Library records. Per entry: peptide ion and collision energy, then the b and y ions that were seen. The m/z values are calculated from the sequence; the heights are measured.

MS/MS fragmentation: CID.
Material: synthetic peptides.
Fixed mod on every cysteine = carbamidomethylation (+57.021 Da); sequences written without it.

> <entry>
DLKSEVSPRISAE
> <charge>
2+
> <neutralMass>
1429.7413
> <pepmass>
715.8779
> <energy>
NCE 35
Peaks
229.118 -> I=20 <b2> | 357.213 -> I=50 <b3>
428.724 -> I=20 <b8²⁺> | 429.738 -> I=20 <y8²⁺>
444.245 -> I=160 <b4> | 494.259 -> I=20 <y9²⁺>
506.775 -> I=30 <b9²⁺> | 537.775 -> I=20 <y10²⁺>
563.317 -> I=50 <b10²⁺> | 573.288 -> I=130 <b5>
575.315 -> I=50 <y5> | 601.822 -> I=830 <y11²⁺>
606.833 -> I=100 <b11²⁺> | 642.351 -> I=180 <b12²⁺>
658.364 -> I=1000 <y12²⁺> | 672.356 -> I=910 <b6>
759.388 -> I=740 <b7> | 856.441 -> I=40 <b8>
858.468 -> I=430 <y8> | 987.511 -> I=300 <y9>
1012.542 -> I=30 <b9> | 1074.543 -> I=910 <y10>
1125.626 -> I=10 <b10> | 1202.638 -> I=30 <y11>

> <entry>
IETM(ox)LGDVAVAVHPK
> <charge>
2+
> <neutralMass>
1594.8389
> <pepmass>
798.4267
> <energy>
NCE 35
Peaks
244.166 -> I=57 <y2> | 344.182 -> I=23 <b3>
381.224 -> I=125 <y3> | 410.756 -> I=23 <y8²⁺>
468.269 -> I=23 <y9²⁺> | 480.293 -> I=45 <y4>
491.217 -> I=114 <b4> | 551.330 -> I=250 <y5>
553.322 -> I=80 <y11²⁺> | 604.301 -> I=45 <b5>
626.840 -> I=45 <y12²⁺> | 650.398 -> I=125 <y6>
661.323 -> I=23 <b6> | 676.848 -> I=34 <b13²⁺>
677.363 -> I=318 <y13²⁺> | 721.436 -> I=261 <y7>
725.374 -> I=45 <b14²⁺> | 741.885 -> I=80 <y14²⁺>
776.349 -> I=330 <b7> | 820.504 -> I=136 <y8>
875.418 -> I=68 <b8> | 935.531 -> I=68 <y9>
946.455 -> I=45 <b9> | 992.552 -> I=295 <y10>
1045.523 -> I=68 <b10> | 1105.636 -> I=1000 <y11>
1116.561 -> I=34 <b11> | 1215.629 -> I=80 <b12>
1252.672 -> I=23 <y12> | 1352.688 -> I=136 <b13>
1353.719 -> I=102 <y13> | 1449.741 -> I=57 <b14>

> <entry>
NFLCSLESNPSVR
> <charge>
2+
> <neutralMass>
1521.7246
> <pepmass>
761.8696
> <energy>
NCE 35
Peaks
262.119 -> I=80 <b2> | 274.187 -> I=30 <y2>
361.219 -> I=40 <y3> | 375.203 -> I=230 <b3>
458.272 -> I=1000 <y4> | 535.233 -> I=90 <b4>
572.315 -> I=320 <y5> | 574.772 -> I=30 <y10²⁺>
622.265 -> I=80 <b5> | 631.314 -> I=240 <y11²⁺>
659.347 -> I=470 <y6> | 704.848 -> I=30 <y12²⁺>
735.349 -> I=170 <b6> | 788.390 -> I=570 <y7>
864.392 -> I=180 <b7> | 901.474 -> I=160 <y8>
951.424 -> I=130 <b8> | 988.506 -> I=390 <y9>
1065.467 -> I=320 <b9> | 1148.536 -> I=490 <y10>
1162.520 -> I=20 <b10> | 1249.552 -> I=20 <b11>
1261.620 -> I=160 <y11> | 1348.620 -> I=60 <b12>

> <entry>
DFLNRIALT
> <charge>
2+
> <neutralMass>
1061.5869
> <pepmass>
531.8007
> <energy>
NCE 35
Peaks
233.150 -> I=120 <y2> | 263.103 -> I=60 <b2>
304.187 -> I=30 <y3> | 376.187 -> I=40 <b3>
400.753 -> I=40 <y7²⁺> | 415.730 -> I=170 <b7²⁺>
417.271 -> I=40 <y4> | 472.272 -> I=1000 <b8²⁺>
474.287 -> I=30 <y8²⁺> | 490.230 -> I=20 <b4>
573.372 -> I=30 <y5> | 646.331 -> I=150 <b5>
687.415 -> I=100 <y6> | 759.415 -> I=180 <b6>
800.499 -> I=100 <y7> | 830.452 -> I=430 <b7>
943.536 -> I=310 <b8>